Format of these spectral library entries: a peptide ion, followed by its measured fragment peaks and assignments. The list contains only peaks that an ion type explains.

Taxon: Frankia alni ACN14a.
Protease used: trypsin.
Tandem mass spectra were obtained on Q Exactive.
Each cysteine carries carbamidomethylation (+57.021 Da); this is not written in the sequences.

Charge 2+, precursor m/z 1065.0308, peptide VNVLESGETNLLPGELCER
175.119;67 <y1+>
214.119;224 <b2+>
243.134;22 <internal LE>
313.187;171 <b3+>
327.203;27 <internal NVL>
381.250;20 <internal LLPG>
426.271;31 <b4+>
456.246;36 <internal NVLE>
464.193;40 <y3+>
555.315;21 <b5+>
577.277;70 <y4+>
763.340;37 <y6+>
828.408;24 <b8+>
843.370;42 <y7-NH3+>
860.393;1000 <y7+>
973.478;212 <y8+>
1086.562;61 <y9+>
1139.563;19 <b11-NH3+>
1156.584;57 <b11+>
1200.608;72 <y10+>
1301.655;110 <y11+>
1430.700;36 <y12+>
1487.720;98 <y13+>
1574.751;160 <y14+>
1685.784;23 <y15-H2O+>
1686.773;27 <y15-NH3+>
1703.794;92 <y15+>
1816.887;35 <y16+>
Conf.: secure, 99%

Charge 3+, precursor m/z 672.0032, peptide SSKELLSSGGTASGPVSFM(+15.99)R
155.081;183 <internal GP>
173.092;310 <internal TA>
175.120;718 <y1+>
201.123;205 <internal LS>
376.691;560 <y6++>
405.206;203 <y7++>
492.258;374 <y4-CH4SO+>
545.287;284 <b5+>
556.254;825 <y4+>
655.325;406 <y5+>
658.380;383 <b6+>
688.379;716 <y6-CH4SO+>
745.402;608 <b7+>
752.378;799 <y6+>
809.398;689 <y7+>
832.433;1000 <b8+>
856.422;223 <y17++>
896.428;970 <y8+>
928.487;258 <b10-H2O+>
967.463;211 <y9+>
1068.531;231 <y10+>
Conf.: secure, 99%